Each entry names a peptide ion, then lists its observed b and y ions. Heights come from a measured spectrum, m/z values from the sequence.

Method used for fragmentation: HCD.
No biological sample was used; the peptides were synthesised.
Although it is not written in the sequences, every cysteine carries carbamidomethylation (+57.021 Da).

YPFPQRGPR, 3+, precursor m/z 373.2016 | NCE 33
175.119	13	y1
243.151	2	y4++
261.123	2	b2
272.172	2	y2
307.180	2	y5++
329.193	11	y3
355.706	100	y6++
429.241	59	y7++
477.767	59	y8++
613.353	1	y5
710.406	9	y6

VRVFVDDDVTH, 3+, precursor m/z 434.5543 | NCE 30
156.077	48	y1
256.177	14	b2
257.124	39	y2
355.245	15	b3
356.193	11	y3
471.220	13	y4
502.314	100	b4
586.247	21	y5
601.382	19	b5
701.274	28	y6
716.409	12	b6

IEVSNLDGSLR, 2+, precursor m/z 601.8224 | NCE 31
175.119	6	y1
243.134	100	b2
288.203	2	y2
342.202	7	b3
375.235	2	y3
429.234	2	b4
432.257	36	y4
480.759	1	y9++
543.277	2	b5
547.283	34	y5
660.367	19	y6
774.410	25	y7
861.442	81	y8
960.511	82	y9
1089.553	19	y10

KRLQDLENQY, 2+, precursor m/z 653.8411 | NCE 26
182.081	7	y1
285.203	4	b2
310.140	14	y2
377.732	2	b6++
398.287	2	b3
424.183	13	y3
442.253	8	b7++
499.275	25	b8++
526.346	11	b4
553.225	3	y4
563.304	100	b9++
641.373	24	b5
666.309	5	y5
754.457	15	b6
781.336	1	y6
883.500	36	b7
997.543	25	b8
1125.601	4	b9
1178.580	2	y9

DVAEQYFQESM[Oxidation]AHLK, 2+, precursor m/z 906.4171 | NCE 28
147.113	14	y1
215.103	61	b2
260.197	26	y2
286.140	71	b3
397.256	27	y3
415.182	54	b4
468.293	22	y4
480.234	2	y8++
543.241	34	b5
553.769	4	y9++
615.328	11	y5
635.300	7	y10++
699.330	23	y11++
702.360	46	y6
706.304	44	b6
763.851	26	y12++
799.369	61	y13++
831.403	52	y7
848.904	9	y14++
853.373	12	b7
959.461	57	y8
981.431	6	b8
1106.530	100	y9
1110.474	7	b9
1197.506	2	b10
1269.593	62	y10
1397.652	16	y11

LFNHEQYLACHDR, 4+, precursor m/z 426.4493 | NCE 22
175.119	1	y1
261.160	3	b2
290.146	1	y2
294.121	2	y4++
329.640	3	y5++
386.182	4	y6++
427.205	4	y3
443.532	9	y10+++
467.714	6	y7++
481.546	56	y11+++
530.569	100	y12+++
587.235	6	y4
596.264	4	y9++
658.273	10	y5
664.794	5	y10++
771.357	1	y6

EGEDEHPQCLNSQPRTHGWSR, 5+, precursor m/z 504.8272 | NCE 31
175.119	5	y1
187.071	6	b2
253.130	3	y4++
262.151	8	y2
332.842	6	y8+++
404.539	6	y10+++
442.553	10	y11+++
448.230	5	y3
480.248	4	y12+++
498.760	100	y8++
505.252	29	y4
533.592	3	y13+++
562.789	15	y9++
606.305	64	y10++
608.629	29	y15+++
642.311	3	y5
654.315	11	y16+++
663.327	78	y11++
719.869	17	y12++
735.672	7	y18+++
743.358	3	y6
799.884	18	y13++
863.913	4	y14++
912.440	6	y15++

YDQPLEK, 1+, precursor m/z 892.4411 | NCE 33
147.113	5	y1
276.155	22	y2
279.098	10	b2
389.239	11	y3
407.156	27	b3
486.292	100	y4
504.209	10	b4
614.351	9	y5
617.293	5	b5
729.378	4	y6
746.336	4	b6

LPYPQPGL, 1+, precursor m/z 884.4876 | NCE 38
189.123	10	y2
211.144	25	b2
286.176	100	y3
374.207	12	b3
414.235	2	y4
471.260	7	b4
511.287	5	y5
599.319	3	b5
674.351	2	y6